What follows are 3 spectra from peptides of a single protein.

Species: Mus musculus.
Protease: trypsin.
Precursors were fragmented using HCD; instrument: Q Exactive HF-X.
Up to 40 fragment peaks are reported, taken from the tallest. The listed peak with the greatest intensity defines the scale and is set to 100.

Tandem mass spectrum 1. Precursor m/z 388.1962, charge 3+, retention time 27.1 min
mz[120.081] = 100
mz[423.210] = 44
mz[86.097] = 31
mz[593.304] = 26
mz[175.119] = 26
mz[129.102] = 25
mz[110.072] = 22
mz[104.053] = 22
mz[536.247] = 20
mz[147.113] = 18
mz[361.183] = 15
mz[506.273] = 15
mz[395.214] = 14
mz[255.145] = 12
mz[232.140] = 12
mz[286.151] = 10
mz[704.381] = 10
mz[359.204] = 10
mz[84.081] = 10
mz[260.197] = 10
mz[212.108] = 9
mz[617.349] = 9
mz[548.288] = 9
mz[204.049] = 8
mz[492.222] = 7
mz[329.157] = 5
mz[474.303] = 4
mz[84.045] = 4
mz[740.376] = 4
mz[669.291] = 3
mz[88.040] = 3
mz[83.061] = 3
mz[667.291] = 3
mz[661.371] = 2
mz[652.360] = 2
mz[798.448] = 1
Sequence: REHFSFSPR
Confidence: 0.99
Fragment matches:
  84.045 immonium E-H2O
  110.072 immonium H
  120.081 immonium F
  175.119 y1
  212.108 b3++
  255.145 y2-NH3
  286.151 b2
  329.157 b5++
  359.204 y3
  395.214 a3
  423.210 b3
  506.273 y4
  593.304 y5
  740.376 y6
Probable second peptide in the scan: RTYDMMEGR, charge 3, m/z 386.84; its peaks: y2 232.140, y3 361.183, y4 492.222, b4 536.247, b5 667.291

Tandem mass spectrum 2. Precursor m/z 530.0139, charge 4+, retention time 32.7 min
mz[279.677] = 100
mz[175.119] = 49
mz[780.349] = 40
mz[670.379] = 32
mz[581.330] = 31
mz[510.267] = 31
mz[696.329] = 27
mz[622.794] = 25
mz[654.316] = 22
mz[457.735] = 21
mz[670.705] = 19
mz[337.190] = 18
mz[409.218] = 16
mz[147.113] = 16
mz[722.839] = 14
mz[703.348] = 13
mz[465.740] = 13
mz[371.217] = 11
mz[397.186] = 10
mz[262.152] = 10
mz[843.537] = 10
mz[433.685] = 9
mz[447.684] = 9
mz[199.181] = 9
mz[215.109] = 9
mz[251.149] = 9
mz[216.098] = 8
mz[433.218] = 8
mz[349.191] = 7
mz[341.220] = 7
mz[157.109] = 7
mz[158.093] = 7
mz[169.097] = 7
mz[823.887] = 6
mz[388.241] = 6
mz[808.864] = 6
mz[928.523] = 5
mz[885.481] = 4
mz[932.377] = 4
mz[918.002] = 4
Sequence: RTGRPEVMMEGAEDGLGRR
Confidence: 0.99
Fragment matches:
  157.109 y1-H2O
  158.093 b3++
  175.119 y1
  279.677 y5++
  337.190 y6++
  349.191 b6++
  371.217 y3-NH3
  388.241 y3
  465.740 y9++
  622.794 b11++
  654.316 y18+++
  722.839 b13++
  780.349 b14++
  808.864 b15++
  823.887 y15++

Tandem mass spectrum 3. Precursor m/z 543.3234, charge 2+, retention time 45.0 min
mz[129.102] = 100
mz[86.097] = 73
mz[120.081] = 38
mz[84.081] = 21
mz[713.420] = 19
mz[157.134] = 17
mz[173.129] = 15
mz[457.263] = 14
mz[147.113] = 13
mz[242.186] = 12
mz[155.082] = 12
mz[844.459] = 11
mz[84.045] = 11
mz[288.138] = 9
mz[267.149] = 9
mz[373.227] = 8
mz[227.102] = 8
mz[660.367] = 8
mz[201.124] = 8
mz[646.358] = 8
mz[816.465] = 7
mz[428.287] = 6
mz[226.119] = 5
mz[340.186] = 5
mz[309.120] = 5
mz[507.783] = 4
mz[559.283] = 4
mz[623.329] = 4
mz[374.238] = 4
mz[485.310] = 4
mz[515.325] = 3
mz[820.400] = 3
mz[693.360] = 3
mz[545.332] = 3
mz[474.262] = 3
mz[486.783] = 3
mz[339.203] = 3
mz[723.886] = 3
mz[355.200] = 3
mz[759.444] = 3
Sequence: IKMPELLNK
Confidence: 0.99
Fragment matches:
  84.045 immonium E-H2O
  84.081 immonium K-NH3
  86.097 immonium L/I
  129.102 y1-H2O
  147.113 y1
  242.186 b2
  340.186 PEL internal
  373.227 b3
  374.238 y3
  486.783 y8++
  713.420 y6
  844.459 y7
Probable second peptide in the scan: GNPGIMSPLAK, charge 2, m/z 542.79; its peaks: y4 428.287, y6 646.358, y7 759.444, y8 816.465

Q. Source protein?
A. Bromodomain adjacent to zinc finger domain protein 2A (Baz2a, Q91YE5).